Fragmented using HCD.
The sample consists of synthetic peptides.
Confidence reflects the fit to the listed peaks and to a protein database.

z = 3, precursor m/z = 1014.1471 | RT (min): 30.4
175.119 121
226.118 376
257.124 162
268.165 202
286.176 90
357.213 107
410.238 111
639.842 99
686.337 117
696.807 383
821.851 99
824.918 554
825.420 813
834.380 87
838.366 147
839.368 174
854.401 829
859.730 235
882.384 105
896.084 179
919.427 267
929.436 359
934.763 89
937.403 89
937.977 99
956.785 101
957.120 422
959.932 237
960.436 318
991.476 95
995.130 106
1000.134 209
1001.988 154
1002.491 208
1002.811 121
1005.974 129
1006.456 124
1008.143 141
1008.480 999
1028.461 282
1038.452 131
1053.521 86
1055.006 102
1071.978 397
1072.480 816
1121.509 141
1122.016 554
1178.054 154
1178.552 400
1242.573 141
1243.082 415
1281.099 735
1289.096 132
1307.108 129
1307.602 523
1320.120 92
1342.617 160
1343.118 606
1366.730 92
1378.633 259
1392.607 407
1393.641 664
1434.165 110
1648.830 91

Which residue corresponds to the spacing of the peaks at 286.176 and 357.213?
The two peaks differ by 71.037; this matches alanine (A), residue mass 71.037.

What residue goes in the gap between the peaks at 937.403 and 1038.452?
Difference 101.049, in line with threonine (T) (residue mass 101.048).

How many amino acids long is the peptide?
The peptide is 28 residues long.

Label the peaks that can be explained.
  175.12 y1+ +R
  937.40 y8+
  1038.45 y9+ +T
  1392.61 y12+ +PQE
  696.81 y12++
  838.37 y15++ +PGE
  959.93 y17++ +RS
  1028.46 y18++ +H
  1071.98 y19++ +S
  1121.51 y20++ +V
  1178.05 y21++ +L
  1242.57 y22++ +E
  1342.62 y24++ +AE
  956.79 y26+++ +LA
  286.18 b3+ +ATL
  357.21 b4+ +A
  686.34 b7+ +AEE
  639.84 b12++
  1648.83 b16+
  824.92 b16++
  1001.99 b19++ +PQE
  268.17 b3-H2O+
  410.24 b5-H2O+
  1008.14 prec-H2O+++
  1008.48 prec-NH3+++
  825.42 b16++ isotope
  960.44 y17++ isotope
  1002.49 b19++ isotope
  1072.48 y19++ isotope
  1178.55 y21++ isotope

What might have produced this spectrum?
ATLAAEELVSHRSPGEPQETC[Carbamidomethyl]SGTEVER, probability 99%